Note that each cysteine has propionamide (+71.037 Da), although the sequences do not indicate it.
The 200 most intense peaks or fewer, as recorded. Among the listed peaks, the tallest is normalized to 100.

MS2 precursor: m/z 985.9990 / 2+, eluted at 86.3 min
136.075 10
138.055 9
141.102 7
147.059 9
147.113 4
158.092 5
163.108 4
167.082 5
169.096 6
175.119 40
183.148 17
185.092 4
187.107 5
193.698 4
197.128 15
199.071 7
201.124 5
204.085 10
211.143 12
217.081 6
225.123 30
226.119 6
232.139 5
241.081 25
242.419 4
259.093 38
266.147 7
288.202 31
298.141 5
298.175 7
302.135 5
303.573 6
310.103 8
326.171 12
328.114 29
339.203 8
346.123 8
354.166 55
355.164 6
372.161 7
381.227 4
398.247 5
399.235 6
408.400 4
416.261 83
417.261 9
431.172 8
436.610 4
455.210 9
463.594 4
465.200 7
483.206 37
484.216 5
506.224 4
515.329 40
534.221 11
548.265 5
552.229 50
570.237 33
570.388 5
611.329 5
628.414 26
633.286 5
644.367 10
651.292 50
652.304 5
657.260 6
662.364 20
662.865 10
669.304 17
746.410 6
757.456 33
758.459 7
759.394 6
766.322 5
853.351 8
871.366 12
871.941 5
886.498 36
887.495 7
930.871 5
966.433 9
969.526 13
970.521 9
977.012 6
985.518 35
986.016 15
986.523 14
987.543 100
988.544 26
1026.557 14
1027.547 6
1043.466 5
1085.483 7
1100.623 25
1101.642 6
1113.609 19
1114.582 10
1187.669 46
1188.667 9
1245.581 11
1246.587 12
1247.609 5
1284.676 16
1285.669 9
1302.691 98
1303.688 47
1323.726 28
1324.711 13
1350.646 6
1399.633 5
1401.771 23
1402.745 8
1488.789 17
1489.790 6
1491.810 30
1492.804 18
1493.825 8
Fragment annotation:
- 175.119: y1
- 288.202: y2
- 416.261: y3
- 515.329: y4
- 628.414: y5
- 757.456: y6
- 886.498: y7
- 1100.623: y9
- 1187.669: y10
- 1302.691: y11
- 1401.771: y12
- 1488.789: y13
- 225.123: b2
- 354.166: b3
- 483.206: b4
- 570.237: b5
- 669.304: b6
- 871.366: b8
- 158.092: y1-NH3
- 398.247: y3-H2O
- 399.235: y3-NH3
- 969.526: y8-H2O
- 1284.676: y11-H2O
- 465.200: b4-H2O
- 552.229: b5-H2O
- 651.292: b6-H2O
- 766.322: b7-H2O
- 853.351: b8-H2O
- 966.433: b9-H2O
- 197.128: a2
- 326.171: a3
- 455.210: a4
- 169.096: int(SV-H2O)
- 187.107: int(SV)
- 199.071: int(ES-H2O)
- 201.124: int(SL)
- 217.081: int(ES)
- 241.081: int(EE-H2O)
- 259.093: int(EE)
- 302.135: int(SVD)
- 328.114: int(EES-H2O)
- 346.123: int(EES)
- 417.261: y3 iso1
- 758.459: y6 iso1
- 887.495: y7 iso1
- 970.521: y8-H2O iso1
- 1188.667: y10 iso1
- 1285.669: y11-H2O iso1
- 1303.688: y11 iso1
- 1489.790: y13 iso1
Best match: [Gln->pyro-Glu]-QLEESVDSLTEELVQLR
Confidence in the match: 99%
Modified residues: cyclisation to pyroglutamate on the N-terminus
Elemental formula: C84H139N21O33
Theoretical neutral mass: 1969.9844 Da
Backbone bonds with an ion: 14 of 16
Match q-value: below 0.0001
From protein: Kinesin-like protein (KIF5B, A0A3Q1MXL6)
Neutral mass: 1969.983 Da
Residues the ladder does not order: Q1-L2, L9-T10

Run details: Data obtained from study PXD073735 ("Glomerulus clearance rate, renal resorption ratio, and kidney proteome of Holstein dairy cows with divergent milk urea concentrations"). The biological source of the sample is Bos taurus. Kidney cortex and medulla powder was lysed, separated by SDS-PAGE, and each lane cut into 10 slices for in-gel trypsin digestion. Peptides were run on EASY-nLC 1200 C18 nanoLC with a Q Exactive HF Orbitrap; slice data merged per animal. Peptides were produced with trypsin as the protease. Run on Q Exactive HF.